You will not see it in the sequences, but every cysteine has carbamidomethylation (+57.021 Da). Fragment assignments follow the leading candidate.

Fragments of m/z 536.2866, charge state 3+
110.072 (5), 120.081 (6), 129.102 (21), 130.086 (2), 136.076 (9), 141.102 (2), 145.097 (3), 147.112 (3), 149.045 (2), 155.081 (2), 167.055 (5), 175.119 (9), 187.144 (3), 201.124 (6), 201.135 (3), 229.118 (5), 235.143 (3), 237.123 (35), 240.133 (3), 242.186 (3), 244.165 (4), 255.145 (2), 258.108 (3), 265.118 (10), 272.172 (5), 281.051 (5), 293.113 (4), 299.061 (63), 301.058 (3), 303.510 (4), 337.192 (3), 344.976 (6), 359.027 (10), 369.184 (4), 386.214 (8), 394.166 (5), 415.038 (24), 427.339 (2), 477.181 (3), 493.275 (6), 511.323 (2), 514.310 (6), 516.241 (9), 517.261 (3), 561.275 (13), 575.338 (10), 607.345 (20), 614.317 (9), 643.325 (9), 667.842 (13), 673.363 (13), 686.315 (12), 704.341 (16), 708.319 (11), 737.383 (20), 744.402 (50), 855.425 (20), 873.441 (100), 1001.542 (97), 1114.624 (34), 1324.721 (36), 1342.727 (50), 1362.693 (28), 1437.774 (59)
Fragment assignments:
175.119,y1
272.172,y2
386.214,y3
514.310,y4
744.402,y6
873.441,y7
1001.542,y8
1114.624,y9
607.345,y10^2+
1342.727,y11
265.118,b2
394.166,b3
255.145,y2-NH3
369.184,y3-NH3
855.425,y7-H2O
1324.721,y11-H2O
237.123,a2
201.124,int(EV-CO)
229.118,int(EV)
242.186,int(LK)
293.113,int(YE)
136.076,immonium Y
Peptide call: TYEVLKEETKNPR [99%]
Elemental formula: C70H115N19O24 | Backbone bonds with an ion: 10 of 12 | Order not fixed by the main ion series: T1-Y2, E8-T9

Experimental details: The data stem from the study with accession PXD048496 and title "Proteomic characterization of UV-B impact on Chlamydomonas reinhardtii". Sampled organism(s): Chlamydomonas reinhardtii. Peptides were produced with trypsin as the protease. Data acquired on Q Exactive HF.